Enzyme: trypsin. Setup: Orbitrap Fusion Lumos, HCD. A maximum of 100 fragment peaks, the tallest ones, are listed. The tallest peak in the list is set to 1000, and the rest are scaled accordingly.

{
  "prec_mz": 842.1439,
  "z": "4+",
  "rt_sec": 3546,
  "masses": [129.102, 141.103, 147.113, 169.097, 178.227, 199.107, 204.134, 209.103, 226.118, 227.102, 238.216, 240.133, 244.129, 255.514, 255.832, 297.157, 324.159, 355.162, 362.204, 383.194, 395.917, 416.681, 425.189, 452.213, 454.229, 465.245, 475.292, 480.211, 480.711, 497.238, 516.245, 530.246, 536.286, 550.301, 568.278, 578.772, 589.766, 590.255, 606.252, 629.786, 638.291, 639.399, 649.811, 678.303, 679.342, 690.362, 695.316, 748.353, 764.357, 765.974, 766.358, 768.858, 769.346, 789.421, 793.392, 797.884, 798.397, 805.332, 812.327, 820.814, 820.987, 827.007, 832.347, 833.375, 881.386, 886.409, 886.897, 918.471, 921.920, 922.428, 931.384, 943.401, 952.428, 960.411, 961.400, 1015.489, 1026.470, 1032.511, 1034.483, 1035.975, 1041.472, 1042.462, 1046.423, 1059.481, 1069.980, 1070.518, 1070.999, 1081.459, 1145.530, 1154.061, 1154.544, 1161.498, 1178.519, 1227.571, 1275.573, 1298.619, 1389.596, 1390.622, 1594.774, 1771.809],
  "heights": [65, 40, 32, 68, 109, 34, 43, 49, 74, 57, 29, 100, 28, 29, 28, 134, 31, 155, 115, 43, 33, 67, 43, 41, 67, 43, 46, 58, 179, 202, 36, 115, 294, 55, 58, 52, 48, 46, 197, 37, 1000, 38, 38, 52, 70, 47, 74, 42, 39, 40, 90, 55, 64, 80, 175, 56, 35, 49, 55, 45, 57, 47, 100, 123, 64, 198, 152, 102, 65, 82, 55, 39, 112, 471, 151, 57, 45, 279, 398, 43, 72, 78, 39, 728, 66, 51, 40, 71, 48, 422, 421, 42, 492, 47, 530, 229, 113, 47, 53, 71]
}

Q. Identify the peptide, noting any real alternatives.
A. KC(cam)SETPEQVPAAPQAPGVENPPEADC(cam)MIGTGK
P(correct): 0.99

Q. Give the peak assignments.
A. 638.291 y12++ | 1059.481 b9 | 1275.573 y12 | 1178.519 y11 | 960.411 b8 | 1154.061 y23++ | 1034.483 y20++ | 536.286 internal PAAPQA | 1298.619 b12 | 497.238 internal PGVEN | 886.409 y17++ | 606.252 b5 | 480.711 b8++ | 355.162 internal PEQ | 297.157 internal APQ | 530.246 b9++ | 362.204 y4 | 1389.596 y13 | 952.428 y9 | 240.133 internal PAA | 832.347 b7 | 766.358 y7 | 922.428 y18++ 13C | 1042.462 b9-NH3 | 226.118 internal PQ | 695.316 y13++ | 1041.472 b9-H2O | 1771.809 y17 | 1081.459 y10 | 169.097 internal PA | 416.681 b7++ | 454.229 internal PEQV | 1069.980 y21++ | 129.102 y1-H2O | 921.920 y18++ | 881.386 y8 | 227.102 internal PE | 797.884 b15++ | 550.301 internal PQAPGV | 1594.774 b15 | 578.772 b10++ | 1145.530 y23-NH3++ | 589.766 y11++ | 1227.571 b11 | 475.292 y5 | 383.194 internal PGVE | 465.245 internal PAAPQ | 204.134 y2 | 748.353 y7-H2O | 1161.498 y11-NH3 | 141.103 internal PA-CO | 943.401 b8-NH3 | 649.811 b12++ | 629.786 y12-NH3++ | 199.107 internal TP | 147.113 y1 | 324.159 internal PPE

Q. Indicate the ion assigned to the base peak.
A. m/z 638.291 is identified as y12++, representing the last 12 residues (PPEADCMIGTGK), charge 2+.